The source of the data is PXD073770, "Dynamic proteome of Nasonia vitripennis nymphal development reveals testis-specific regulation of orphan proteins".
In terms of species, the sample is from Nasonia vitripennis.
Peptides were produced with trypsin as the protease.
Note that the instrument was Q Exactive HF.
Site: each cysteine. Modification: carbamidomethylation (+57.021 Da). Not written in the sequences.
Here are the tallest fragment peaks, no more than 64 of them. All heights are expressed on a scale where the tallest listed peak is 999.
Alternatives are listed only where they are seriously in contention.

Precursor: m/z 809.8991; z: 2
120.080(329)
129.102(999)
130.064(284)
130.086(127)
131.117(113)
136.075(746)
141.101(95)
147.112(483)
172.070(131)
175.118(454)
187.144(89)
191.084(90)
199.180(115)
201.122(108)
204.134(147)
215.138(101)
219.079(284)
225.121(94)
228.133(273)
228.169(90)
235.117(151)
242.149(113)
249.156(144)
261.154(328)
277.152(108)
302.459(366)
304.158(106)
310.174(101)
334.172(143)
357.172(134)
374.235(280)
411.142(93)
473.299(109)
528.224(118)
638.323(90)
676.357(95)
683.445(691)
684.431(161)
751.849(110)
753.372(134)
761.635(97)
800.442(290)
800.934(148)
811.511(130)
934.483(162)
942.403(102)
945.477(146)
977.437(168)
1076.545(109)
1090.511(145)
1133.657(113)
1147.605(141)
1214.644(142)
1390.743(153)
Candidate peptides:
1. M[Oxidation]AGECEEIPIVIGGK (0.90)
PTMs: oxidation on M1 | Chemical formula: C68H115N17O24S2 | Explained intensity: 37% | Bond coverage: 8 of 14 | Species: Nasonia vitripennis | Neutral mass: 1617.784 Da
Peak labels:
| m/z | ion |
|---|---|
| 129.102 | y1-H2O |
| 130.086 | y1-NH3 |
| 147.112 | y1 |
| 191.084 | a2 |
| 204.134 | y2 |
| 219.079 | b2 |
| 228.133 | internal-IGG |
| 261.154 | y3 |
| 374.235 | y4 |
| 473.299 | y5 |
| 683.445 | y7 |
| 1214.644 | y11 |